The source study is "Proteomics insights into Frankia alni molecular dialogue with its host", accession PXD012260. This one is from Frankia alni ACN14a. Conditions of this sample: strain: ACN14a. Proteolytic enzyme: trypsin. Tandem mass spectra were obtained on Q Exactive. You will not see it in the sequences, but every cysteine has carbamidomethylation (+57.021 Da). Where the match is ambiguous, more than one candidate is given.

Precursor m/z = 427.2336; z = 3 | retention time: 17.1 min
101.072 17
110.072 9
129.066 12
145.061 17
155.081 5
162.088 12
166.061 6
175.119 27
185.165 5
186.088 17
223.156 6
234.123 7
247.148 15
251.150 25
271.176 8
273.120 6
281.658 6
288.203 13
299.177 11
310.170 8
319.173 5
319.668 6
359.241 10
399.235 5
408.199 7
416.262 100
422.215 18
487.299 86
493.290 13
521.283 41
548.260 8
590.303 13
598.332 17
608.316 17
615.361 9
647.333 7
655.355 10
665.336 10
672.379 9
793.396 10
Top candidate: LHGGGVSGQAGALR
Probability: 99%
Modifications: none
Calculated monoisotopic mass: 1278.6793 Da
Mass error: -0.2 ppm
Explained intensity: 84%
Bonds covered: 10 of 13
From protein: Small ribosomal subunit protein uS9 (rpsI, Q0RRN8)
Protein positions: 72-85
Taxon: Frankia alni
Precursor neutral mass: 1278.679 Da
Residues the ladder does not order: L1-H2
Fragment ions: 416.262: y(4)+ | 487.299: y(5)+ | 521.283: b(6)+ | 175.119: y(1)+ | 251.150: b(2)+ | 422.215: b(5)+ | 608.316: b(7)+ | 101.072: imm(Q) | 186.088: int(GQ) | 598.332: y(6)-NH3+ | 145.061: int(SG) | 288.203: y(2)+ | 493.290: a(6)+ | 590.303: b(7)-H2O+ | 129.066: int(AG) | 793.396: b(9)+ | 665.336: b(8)+ | 655.355: y(7)-NH3+ | 359.241: y(3)+ | 615.361: y(6)+ | 672.379: y(7)+ | 110.072: imm(H) | 271.176: y(2)-NH3+ | 647.333: b(8)-H2O+ | 273.120: int(SGQ) | 223.156: a(2)+ | 399.235: y(4)-NH3+